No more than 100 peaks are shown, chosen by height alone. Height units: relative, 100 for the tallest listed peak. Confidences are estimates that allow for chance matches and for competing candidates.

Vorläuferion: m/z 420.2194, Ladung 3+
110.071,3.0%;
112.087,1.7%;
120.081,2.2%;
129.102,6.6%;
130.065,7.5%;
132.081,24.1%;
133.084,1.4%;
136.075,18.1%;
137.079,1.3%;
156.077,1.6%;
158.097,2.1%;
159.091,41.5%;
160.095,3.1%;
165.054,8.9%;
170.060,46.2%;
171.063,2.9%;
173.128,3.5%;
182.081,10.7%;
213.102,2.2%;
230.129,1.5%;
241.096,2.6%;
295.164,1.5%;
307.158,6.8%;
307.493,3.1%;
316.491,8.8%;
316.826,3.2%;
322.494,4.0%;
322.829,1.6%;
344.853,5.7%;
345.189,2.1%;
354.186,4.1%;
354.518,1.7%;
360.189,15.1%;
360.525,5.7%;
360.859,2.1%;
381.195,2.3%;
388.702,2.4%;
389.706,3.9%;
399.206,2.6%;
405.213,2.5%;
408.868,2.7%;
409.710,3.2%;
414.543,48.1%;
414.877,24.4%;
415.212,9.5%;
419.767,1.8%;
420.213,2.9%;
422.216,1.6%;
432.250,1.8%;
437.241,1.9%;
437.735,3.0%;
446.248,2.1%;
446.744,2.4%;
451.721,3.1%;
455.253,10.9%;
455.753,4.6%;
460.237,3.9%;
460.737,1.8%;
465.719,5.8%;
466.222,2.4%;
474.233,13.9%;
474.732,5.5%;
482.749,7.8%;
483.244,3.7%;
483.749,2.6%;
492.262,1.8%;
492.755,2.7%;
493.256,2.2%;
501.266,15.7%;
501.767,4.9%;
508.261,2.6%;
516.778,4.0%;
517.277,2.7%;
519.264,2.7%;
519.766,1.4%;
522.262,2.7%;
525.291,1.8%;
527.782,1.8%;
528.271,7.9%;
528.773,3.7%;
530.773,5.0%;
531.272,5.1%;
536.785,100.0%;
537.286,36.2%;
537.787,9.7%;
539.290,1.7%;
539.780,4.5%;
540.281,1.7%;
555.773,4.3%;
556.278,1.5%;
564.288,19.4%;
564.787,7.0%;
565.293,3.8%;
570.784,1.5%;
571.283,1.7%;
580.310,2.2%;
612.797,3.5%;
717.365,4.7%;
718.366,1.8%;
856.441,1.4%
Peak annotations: y1 +Y = 182.081, y2 +L = 295.164, y4 +RE = 580.310, y5 +H = 717.365, y6^2 +R = 437.241, y7^2 +Q = 501.266, y8^2 +A = 536.785, b7^2 = 482.749, b8^2 +L = 539.290, y6-NH3 = 856.441, y7-H2O^2 = 492.262, y7-NH3^2 = 492.755, y8-H2O^2 = 527.782, y8-NH3^2 = 528.271, b6-NH3^2 = 409.710, b7-NH3^2 = 474.233, b8-NH3^2 = 530.773, a2 = 230.129, parent-NH3^3 = 414.543, immonium H = 110.071, immonium R-NH3 = 112.087, immonium Y = 136.075, immonium W = 159.091, immonium Y 13C = 137.079, immonium W 13C = 160.095, parent-NH3^3 13C = 414.877, parent-NH3^3 13C2 = 415.212, b7-NH3^2 13C = 474.732, y7-NH3^2 13C = 493.256, y7^2 13C = 501.767, y8-NH3^2 13C = 528.773, b8-NH3^2 13C = 531.272, y8^2 13C = 537.286, y8^2 13C2 = 537.787, y5 13C = 718.366
Putative peptide: WAQRHRELY (confident)
Mods: none; Elemental formula: C57H83N19O14; Error: -0.3 ppm; Protein: Very-long-chain (3R)-3-hydroxyacyl-CoA dehydratase 3 (HACD3, Q9P035); Position in protein: 12-20; Taxon: Homo sapiens; Observed mass: 1257.636 Da; Order taken from the database: R6-E7

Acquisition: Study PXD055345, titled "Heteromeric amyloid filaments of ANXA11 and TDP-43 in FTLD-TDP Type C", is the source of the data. Sample organism: Homo sapiens. Sarkosyl-insoluble filaments were extracted from cortex of individuals with FTLD-TDP Type C and analysed by chymotryptic peptide mass spectrometry. The aim was to identify the proteins that make up the filaments, including ANXA11 together with TDP-43. Runs are STAGE-tip peptide fractions from two individuals. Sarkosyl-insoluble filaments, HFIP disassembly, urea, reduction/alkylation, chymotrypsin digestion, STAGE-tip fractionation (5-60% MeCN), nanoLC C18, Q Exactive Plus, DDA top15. Experimental condition: material: prefrontal cortex, sarkosyl-insoluble filament extract; clinical group: FTLD-TDP type C; extract: sarkosyl-insoluble, chymotrypsin digest; fraction: 4. Cleaved with chymotrypsin. The mass spectrometer used was Q Exactive Plus, with HCD as the fragmentation method.